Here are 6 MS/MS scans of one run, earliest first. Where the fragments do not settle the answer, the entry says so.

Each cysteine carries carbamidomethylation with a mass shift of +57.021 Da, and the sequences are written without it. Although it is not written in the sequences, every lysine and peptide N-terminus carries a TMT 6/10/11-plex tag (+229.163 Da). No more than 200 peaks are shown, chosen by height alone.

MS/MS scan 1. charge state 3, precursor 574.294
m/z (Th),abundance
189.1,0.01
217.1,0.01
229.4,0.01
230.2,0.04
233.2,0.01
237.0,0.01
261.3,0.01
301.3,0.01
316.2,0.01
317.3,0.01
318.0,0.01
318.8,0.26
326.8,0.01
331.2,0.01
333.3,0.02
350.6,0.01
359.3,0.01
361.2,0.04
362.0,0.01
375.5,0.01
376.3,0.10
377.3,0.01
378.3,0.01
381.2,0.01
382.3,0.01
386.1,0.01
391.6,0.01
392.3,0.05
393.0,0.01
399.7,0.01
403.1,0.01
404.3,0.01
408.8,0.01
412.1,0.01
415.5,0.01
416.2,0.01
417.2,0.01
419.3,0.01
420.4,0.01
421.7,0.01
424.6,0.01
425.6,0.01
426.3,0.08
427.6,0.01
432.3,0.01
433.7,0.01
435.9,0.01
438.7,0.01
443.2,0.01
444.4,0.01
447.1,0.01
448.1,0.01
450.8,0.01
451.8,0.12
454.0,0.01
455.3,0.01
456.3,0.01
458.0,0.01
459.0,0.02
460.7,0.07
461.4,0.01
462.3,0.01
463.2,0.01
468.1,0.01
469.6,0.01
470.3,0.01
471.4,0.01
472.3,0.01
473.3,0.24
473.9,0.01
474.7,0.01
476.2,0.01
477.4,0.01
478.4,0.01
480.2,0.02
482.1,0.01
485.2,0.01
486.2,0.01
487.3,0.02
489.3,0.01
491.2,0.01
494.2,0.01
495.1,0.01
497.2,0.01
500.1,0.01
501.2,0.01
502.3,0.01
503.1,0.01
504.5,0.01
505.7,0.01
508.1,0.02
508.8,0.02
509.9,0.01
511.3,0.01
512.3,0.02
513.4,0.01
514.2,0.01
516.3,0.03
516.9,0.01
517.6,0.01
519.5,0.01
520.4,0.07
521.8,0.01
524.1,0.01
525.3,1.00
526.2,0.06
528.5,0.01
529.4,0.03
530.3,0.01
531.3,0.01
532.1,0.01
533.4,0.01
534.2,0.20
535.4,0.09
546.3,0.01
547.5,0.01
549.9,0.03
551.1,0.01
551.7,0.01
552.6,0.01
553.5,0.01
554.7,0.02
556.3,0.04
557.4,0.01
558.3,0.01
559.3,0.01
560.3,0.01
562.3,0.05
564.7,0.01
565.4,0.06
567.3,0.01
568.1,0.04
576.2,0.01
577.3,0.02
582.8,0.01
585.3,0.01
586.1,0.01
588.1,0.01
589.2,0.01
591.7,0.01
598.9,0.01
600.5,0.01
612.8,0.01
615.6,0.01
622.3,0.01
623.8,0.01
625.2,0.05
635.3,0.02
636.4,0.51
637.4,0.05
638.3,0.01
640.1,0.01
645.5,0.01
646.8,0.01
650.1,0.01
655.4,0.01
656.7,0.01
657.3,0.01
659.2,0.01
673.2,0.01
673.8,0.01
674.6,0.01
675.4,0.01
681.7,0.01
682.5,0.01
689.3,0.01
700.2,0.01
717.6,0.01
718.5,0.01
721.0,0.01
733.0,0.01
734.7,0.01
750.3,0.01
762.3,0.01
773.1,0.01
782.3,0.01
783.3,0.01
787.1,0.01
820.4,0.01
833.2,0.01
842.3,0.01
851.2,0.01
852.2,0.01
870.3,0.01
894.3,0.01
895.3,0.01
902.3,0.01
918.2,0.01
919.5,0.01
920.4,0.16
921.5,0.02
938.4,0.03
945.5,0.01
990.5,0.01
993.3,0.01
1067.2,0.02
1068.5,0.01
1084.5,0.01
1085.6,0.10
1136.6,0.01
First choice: QS[Phospho]PQTSFPYK (99%)
Modified residues: phosphorylation on S2
Matched intensity: 58%
Cleavages seen: 5 of 9
Assignments:
m/z 525.3: b2
m/z 636.4: y3
m/z 318.8: y3(2+)
m/z 534.2: b7-H2O(2+)
m/z 920.4: b6-H2O
m/z 1085.6: b7
m/z 376.3: y1
m/z 426.3: b5(2+)
m/z 460.7: b6-H2O(2+)
m/z 526.2: b2+i
m/z 392.3: y4(2+)
m/z 637.4: y3+i
m/z 938.4: b6
m/z 921.5: b6-H2O+i
m/z 377.3: y1+i

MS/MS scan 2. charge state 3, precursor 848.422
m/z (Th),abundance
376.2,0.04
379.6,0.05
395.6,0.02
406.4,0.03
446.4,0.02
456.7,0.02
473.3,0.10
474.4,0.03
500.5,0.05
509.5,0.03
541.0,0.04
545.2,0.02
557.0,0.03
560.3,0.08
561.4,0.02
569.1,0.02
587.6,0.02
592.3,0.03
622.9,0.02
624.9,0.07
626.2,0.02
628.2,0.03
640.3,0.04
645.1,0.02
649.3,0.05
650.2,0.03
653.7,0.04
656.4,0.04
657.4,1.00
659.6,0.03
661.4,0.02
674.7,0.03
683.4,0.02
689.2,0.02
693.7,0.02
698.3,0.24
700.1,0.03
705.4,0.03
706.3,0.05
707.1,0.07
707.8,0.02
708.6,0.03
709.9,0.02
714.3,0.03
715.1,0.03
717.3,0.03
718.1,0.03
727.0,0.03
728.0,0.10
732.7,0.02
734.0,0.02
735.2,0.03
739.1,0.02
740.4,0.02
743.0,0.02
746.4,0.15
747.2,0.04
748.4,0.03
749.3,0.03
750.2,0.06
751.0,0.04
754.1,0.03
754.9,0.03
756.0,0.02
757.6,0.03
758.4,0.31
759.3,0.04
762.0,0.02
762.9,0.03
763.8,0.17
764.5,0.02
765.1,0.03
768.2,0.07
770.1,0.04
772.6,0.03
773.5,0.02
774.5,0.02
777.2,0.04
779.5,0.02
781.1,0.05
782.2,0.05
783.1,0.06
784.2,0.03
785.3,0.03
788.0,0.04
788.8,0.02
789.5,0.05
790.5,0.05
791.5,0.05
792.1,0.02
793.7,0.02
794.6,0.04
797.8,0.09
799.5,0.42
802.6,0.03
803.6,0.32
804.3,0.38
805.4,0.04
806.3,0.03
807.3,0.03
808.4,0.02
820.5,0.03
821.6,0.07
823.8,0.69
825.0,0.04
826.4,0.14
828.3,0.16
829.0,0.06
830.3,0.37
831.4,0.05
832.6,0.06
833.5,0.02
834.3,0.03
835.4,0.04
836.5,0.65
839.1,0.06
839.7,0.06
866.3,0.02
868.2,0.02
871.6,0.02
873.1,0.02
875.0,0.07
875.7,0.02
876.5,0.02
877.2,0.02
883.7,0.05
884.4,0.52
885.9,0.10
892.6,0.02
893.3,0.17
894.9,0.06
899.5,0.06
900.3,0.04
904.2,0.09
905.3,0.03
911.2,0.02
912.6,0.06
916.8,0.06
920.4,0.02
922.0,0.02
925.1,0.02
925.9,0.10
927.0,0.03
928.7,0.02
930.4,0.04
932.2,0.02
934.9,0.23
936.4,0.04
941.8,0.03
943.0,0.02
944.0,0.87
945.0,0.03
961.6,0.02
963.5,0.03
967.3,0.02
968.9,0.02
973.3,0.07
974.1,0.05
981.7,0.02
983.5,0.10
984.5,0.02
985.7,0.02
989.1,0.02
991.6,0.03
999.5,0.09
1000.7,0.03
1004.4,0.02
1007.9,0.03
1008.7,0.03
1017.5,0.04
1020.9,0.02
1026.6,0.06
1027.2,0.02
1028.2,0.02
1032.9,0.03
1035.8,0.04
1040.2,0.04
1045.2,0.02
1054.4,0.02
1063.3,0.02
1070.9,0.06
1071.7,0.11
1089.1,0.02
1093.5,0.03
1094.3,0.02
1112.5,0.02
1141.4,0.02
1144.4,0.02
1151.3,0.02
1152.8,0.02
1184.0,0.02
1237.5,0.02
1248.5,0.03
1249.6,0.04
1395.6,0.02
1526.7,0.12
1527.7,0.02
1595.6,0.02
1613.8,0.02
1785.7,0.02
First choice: TDNSVASS[Phospho]PSSAISTATPSPK (55%); or TDNS[Phospho]VASSPSSAISTATPSPK (15%); or TDNSVAS[Phospho]SPSSAISTATPSPK (10%); or TDNSVASSPSS[Phospho]AISTATPSPK (10%)
Assignments (first sequence):
m/z 657.4: y4
m/z 944.0: b17(2+)
m/z 884.4: b16-H2O(2+)
m/z 758.4: y5
m/z 698.3: b12-H2O(2+)
m/z 934.9: b17-H2O(2+)
m/z 893.3: b16(2+)
m/z 763.8: b13(2+)
m/z 746.4: b5
m/z 1526.7: b13
m/z 728.0: y13-H2O(2+)
m/z 473.3: y2
m/z 983.5: b18-H2O(2+) or y18-H2O(2+)
m/z 999.5: y8-H2O
m/z 560.3: y3 or b3
m/z 912.6: y7-H2O
m/z 759.3: y5+i
m/z 747.2: b5+i
m/z 376.2: y1
m/z 474.4: y2+i
m/z 1613.8: b14
m/z 1527.7: b13+i

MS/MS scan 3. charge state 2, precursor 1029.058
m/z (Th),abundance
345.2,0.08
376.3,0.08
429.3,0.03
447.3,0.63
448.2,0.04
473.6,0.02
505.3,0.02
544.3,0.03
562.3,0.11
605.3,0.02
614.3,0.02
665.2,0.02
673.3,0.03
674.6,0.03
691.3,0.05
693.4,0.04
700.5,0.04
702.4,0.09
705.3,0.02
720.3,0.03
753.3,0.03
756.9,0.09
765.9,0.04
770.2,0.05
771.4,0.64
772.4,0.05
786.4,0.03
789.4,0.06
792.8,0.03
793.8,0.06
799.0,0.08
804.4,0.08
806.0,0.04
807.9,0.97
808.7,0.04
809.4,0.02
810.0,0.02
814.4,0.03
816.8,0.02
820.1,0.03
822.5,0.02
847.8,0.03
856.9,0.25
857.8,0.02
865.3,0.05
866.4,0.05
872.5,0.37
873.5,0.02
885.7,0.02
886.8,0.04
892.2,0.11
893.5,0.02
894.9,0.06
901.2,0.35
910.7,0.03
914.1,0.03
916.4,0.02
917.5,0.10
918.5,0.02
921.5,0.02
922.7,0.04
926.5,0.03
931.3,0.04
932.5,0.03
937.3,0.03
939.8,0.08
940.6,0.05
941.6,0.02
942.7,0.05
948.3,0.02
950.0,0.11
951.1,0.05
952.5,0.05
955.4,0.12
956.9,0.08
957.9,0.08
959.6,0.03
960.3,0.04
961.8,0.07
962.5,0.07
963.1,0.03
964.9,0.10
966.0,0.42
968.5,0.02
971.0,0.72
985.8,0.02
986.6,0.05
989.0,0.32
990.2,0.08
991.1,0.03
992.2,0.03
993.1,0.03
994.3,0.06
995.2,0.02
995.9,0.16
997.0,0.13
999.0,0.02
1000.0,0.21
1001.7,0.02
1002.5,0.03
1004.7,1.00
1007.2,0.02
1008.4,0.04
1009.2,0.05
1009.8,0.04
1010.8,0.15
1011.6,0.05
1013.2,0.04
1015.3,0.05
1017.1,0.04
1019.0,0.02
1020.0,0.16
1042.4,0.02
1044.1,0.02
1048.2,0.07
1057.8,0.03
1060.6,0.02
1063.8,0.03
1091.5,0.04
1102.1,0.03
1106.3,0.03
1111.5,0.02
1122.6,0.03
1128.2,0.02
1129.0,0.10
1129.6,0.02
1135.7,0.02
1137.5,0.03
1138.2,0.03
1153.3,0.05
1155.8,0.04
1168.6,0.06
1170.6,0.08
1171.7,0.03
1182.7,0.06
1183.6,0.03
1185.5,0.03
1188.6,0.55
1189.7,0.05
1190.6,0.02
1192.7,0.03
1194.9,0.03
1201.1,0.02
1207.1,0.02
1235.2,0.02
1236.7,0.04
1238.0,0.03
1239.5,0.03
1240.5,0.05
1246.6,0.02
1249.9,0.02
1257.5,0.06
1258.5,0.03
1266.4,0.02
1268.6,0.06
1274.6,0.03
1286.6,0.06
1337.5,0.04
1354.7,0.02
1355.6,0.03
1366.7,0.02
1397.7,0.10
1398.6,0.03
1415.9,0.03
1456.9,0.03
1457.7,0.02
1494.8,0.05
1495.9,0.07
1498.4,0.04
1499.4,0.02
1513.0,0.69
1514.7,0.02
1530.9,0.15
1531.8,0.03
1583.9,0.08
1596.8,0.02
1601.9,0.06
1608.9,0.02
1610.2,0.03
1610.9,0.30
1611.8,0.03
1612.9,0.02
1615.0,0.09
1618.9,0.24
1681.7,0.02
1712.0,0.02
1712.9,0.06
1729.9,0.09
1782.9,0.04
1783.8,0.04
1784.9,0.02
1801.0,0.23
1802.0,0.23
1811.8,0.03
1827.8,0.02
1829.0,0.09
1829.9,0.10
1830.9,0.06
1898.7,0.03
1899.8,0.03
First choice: DKSPS[Phospho]SLLEDAK (50%); or DKS[Phospho]PSSLLEDAK (40%); or DKSPSS[Phospho]LLEDAK (5%)
Assignments (first sequence):
m/z 1004.7: y7
m/z 807.9: y11-H3PO4(2+)
m/z 1513.0: b10-H3PO4
m/z 771.4: b3-H2O
m/z 447.3: y2
m/z 1610.9: b10
m/z 856.9: y11(2+)
m/z 1020.0: prec-H2O(2+)
m/z 955.4: b5-H3PO4
m/z 562.3: y3
m/z 917.5: y6
m/z 1397.7: b9-H3PO4
m/z 756.9: b10-H3PO4(2+)
m/z 702.4: b2
m/z 1615.0: y11-H3PO4
m/z 1170.6: y9-H3PO4
m/z 376.3: y1
m/z 804.4: y5
m/z 1583.9: b11-H3PO4
m/z 345.2: b1
m/z 1495.9: b9
m/z 1712.9: y11
m/z 691.3: y4
m/z 986.6: y7-H2O
m/z 1236.7: b7-NH3
m/z 448.2: y2+i
m/z 1155.8: b7-H3PO4
m/z 1398.6: b9-H3PO4+i
m/z 1122.6: b6-H2O
m/z 1611.8: b10+i
m/z 1366.7: b8
m/z 918.5: y6+i

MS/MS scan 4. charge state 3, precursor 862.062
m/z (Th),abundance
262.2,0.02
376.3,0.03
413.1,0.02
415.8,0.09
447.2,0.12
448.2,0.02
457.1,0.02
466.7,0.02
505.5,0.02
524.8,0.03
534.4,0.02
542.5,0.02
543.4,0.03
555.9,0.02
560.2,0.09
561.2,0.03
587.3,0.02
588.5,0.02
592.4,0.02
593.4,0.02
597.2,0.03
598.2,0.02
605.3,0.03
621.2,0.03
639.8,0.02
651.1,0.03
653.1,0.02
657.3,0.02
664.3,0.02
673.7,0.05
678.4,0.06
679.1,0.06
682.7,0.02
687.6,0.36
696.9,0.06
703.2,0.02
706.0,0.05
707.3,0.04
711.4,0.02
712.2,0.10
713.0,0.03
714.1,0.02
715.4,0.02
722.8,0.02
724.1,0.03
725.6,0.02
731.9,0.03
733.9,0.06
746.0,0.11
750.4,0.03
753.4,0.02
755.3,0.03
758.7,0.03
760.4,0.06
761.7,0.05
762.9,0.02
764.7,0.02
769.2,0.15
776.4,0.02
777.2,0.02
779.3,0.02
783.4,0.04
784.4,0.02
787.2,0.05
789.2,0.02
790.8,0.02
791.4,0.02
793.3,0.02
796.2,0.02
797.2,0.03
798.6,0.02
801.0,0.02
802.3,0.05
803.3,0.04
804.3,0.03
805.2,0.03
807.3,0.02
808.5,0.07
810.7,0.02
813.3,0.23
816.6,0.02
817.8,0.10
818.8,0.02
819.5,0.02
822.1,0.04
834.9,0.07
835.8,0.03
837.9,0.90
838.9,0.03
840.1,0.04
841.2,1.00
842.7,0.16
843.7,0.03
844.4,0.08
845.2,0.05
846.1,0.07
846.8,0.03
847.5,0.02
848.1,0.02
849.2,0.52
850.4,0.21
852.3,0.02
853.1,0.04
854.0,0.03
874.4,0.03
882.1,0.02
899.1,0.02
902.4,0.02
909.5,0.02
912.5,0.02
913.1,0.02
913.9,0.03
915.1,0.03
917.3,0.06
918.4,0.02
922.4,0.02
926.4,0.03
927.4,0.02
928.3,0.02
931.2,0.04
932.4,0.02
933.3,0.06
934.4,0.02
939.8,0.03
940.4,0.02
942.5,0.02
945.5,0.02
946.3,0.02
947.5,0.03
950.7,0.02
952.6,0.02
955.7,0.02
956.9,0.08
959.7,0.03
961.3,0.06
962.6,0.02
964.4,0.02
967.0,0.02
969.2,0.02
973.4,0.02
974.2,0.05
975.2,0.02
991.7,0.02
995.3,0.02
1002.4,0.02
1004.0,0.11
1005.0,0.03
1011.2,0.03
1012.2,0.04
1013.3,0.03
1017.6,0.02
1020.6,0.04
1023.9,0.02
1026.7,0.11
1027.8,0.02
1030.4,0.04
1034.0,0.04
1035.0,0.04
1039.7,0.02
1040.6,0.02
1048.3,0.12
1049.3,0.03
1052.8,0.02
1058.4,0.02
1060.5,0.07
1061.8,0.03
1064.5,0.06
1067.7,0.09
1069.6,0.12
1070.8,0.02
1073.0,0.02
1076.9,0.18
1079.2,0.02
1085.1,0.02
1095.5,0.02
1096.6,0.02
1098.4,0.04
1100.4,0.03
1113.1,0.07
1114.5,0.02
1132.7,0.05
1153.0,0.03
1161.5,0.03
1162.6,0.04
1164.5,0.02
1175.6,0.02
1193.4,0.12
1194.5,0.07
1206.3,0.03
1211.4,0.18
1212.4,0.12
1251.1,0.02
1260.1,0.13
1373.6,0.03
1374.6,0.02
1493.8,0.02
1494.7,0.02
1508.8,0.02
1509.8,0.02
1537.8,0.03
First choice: FQSDS[Phospho]SSYPTVDSNSLLGQSR (50%); or FQSDSS[Phospho]SYPTVDSNSLLGQSR (30%); or FQS[Phospho]DSSSYPTVDSNSLLGQSR (15%); or FQSDSSS[Phospho]YPTVDSNSLLGQSR (10%)
Assignments (first sequence):
m/z 687.6: y13(2+)
m/z 1211.4: b8
m/z 769.2: y14(2+)
m/z 447.2: y4
m/z 1048.3: b7
m/z 1212.4: b8+i
m/z 1069.6: b17(2+)
m/z 1193.4: b8-H2O
m/z 746.0: b11-H2O(2+)
m/z 1004.0: b16-H2O(2+)
m/z 560.2: y5
m/z 1194.5: b8-H2O+i
m/z 760.4: y7
m/z 961.3: b6
m/z 707.3: b4
m/z 1049.3: b7+i
m/z 561.2: y5+i
m/z 1373.6: y13
m/z 1374.6: y13+i
m/z 448.2: y4+i

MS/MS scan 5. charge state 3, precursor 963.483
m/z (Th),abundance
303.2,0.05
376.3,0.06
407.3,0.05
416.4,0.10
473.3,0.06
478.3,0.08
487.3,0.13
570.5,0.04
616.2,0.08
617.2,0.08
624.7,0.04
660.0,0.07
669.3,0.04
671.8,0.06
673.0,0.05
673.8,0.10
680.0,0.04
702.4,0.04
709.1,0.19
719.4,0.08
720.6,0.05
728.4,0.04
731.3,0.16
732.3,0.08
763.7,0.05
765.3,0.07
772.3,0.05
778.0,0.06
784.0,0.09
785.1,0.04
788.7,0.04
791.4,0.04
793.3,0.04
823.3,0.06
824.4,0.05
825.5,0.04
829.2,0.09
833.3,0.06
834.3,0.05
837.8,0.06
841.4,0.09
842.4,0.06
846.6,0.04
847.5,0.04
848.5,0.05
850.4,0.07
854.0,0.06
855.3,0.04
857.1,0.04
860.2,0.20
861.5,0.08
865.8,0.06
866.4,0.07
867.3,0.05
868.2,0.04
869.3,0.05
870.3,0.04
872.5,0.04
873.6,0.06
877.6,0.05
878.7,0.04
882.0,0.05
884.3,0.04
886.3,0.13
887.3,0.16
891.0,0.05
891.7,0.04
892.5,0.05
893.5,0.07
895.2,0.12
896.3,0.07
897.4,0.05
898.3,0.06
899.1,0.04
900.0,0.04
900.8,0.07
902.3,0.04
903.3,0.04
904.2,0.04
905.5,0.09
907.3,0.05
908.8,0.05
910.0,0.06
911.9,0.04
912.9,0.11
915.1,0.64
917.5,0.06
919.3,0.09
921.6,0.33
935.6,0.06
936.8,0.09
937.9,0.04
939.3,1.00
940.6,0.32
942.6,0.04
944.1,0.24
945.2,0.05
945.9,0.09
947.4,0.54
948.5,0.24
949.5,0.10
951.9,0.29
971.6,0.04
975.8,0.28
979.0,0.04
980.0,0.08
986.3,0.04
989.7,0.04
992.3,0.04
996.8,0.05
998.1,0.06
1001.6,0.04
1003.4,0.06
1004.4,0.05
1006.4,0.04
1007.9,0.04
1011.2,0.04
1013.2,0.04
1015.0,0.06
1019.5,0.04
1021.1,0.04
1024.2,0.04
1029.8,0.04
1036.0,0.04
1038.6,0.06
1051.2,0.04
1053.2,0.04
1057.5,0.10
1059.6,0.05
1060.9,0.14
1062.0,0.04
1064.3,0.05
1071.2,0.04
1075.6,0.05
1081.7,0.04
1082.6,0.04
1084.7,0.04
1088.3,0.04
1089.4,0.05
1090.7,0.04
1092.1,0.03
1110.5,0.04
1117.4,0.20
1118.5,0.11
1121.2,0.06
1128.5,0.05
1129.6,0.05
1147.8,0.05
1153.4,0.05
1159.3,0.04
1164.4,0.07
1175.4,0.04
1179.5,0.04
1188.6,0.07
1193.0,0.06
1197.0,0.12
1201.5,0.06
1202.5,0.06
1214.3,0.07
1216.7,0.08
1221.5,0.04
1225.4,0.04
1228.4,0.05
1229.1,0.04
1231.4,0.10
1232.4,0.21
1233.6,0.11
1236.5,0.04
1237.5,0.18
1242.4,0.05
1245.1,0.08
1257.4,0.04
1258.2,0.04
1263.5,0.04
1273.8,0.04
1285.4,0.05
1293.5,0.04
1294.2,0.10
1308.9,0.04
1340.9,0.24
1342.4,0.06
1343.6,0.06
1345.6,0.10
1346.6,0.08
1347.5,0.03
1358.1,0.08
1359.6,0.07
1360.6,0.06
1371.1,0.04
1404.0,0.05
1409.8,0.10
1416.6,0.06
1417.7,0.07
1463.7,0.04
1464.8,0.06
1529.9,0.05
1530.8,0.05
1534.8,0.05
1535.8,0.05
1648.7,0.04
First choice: S[Phospho]PSWTAPPVIALQNGLSEDEALQR (60%); or SPS[Phospho]WTAPPVIALQNGLSEDEALQR (35%)
Assignments (first sequence):
m/z 939.3: b6
m/z 915.1: b15(2+)
m/z 947.4: y8
m/z 975.8: y18(2+)
m/z 948.5: y8+i
m/z 1232.4: b9
m/z 1117.4: y10
m/z 860.2: y7
m/z 1237.5: b21(2+) or y23-H2O(2+)
m/z 731.3: y6
m/z 886.3: b14(2+)
m/z 487.3: y4
m/z 1118.5: y10+i
m/z 1345.6: b10
m/z 1231.4: y11
m/z 829.2: b13(2+) or y15(2+)
m/z 841.4: b6-H3PO4
m/z 1346.6: b10+i
m/z 1245.1: b22-H3PO4(2+)
m/z 732.3: y6+i
m/z 616.2: y5
m/z 1359.6: y12
m/z 1417.7: b11+i
m/z 1416.6: b11
m/z 1360.6: y12+i
m/z 842.4: b6-H3PO4+i
m/z 669.3: b4-H3PO4

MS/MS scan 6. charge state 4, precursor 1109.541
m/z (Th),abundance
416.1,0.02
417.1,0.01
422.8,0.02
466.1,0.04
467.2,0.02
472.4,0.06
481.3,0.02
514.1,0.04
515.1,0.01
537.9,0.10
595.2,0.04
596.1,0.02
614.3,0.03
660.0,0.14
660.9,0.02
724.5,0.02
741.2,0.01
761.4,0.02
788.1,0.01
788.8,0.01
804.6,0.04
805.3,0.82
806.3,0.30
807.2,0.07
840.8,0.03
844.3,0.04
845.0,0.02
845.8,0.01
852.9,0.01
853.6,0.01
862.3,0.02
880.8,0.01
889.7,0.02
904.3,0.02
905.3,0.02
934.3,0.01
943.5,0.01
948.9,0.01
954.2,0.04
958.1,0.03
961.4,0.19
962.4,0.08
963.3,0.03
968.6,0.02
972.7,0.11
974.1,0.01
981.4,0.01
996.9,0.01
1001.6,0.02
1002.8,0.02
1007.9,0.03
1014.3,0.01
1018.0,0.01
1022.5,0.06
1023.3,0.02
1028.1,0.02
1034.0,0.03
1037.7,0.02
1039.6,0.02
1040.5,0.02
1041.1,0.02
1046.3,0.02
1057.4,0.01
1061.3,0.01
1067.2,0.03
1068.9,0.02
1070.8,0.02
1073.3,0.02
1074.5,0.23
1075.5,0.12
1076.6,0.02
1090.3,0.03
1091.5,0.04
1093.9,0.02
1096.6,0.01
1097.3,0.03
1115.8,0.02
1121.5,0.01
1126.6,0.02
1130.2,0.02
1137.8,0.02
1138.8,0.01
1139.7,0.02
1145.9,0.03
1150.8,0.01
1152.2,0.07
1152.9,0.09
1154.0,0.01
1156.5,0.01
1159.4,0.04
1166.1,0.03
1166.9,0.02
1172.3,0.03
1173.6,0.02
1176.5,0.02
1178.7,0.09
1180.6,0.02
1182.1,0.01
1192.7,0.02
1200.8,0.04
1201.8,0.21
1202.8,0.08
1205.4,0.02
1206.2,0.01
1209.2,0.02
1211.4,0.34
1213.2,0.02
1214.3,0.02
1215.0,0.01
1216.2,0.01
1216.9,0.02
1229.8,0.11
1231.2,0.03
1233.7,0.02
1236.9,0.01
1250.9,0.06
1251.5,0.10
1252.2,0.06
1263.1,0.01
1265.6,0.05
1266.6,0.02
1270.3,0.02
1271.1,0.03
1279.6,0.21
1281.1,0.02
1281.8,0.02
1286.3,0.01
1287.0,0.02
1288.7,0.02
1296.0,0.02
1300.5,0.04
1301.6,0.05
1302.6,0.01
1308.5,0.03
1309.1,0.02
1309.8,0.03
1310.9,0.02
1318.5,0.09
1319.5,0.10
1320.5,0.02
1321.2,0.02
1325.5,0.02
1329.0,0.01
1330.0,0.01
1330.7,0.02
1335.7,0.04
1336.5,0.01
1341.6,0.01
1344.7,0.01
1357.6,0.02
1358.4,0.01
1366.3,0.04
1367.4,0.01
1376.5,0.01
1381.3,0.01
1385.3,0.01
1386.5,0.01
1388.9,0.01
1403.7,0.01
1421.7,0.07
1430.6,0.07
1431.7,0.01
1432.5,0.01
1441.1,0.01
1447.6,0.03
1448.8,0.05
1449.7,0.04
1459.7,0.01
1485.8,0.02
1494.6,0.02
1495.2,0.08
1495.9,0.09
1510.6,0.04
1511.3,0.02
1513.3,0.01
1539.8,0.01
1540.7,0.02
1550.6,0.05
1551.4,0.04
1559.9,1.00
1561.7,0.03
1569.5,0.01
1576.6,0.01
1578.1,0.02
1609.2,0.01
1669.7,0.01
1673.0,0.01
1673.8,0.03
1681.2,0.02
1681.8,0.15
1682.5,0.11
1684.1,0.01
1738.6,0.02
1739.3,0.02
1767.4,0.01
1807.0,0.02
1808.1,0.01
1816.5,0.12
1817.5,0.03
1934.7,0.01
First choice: SVPTFTVIPEGPRSPS[Phospho]PLMVVDNEEEPMEGVPLEQYR (50%); or SVPTFTVIPEGPRS[Phospho]PSPLMVVDNEEEPMEGVPLEQYR (45%)
Assignments (first sequence):
m/z 805.3: y6
m/z 806.3: y6+i
m/z 1074.5: b8
m/z 1201.8: b20(2+)
m/z 961.4: y8
m/z 660.0: y11(2+)
m/z 1075.5: b8+i
m/z 537.9: b8(2+)
m/z 1251.5: b21(2+)
m/z 1152.9: b20-H3PO4(2+) or y30-H2O(3+)
m/z 1318.5: y11
m/z 962.4: y8+i
m/z 1152.2: b19(2+)
m/z 1301.6: y11-NH3
m/z 595.2: y4
m/z 466.1: y3
m/z 1447.6: y12
m/z 614.3: b4
m/z 1681.2: y29(2+)
m/z 1037.7: b18-H3PO4(2+)
m/z 1494.6: b25(2+)
m/z 416.1: b2
m/z 1302.6: y11-NH3+i

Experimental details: The sample was sourced from Homo sapiens. Sample details: strain: HEK293T; material: cells; extract: phosphopeptide enrichment (Fe-NTA); fraction: 6. Protease used: trypsin. Acquisition details: instrument Orbitrap Fusion Lumos, fragmentation CID. Fragment masses are of low resolution, good to about 0.5 m/z.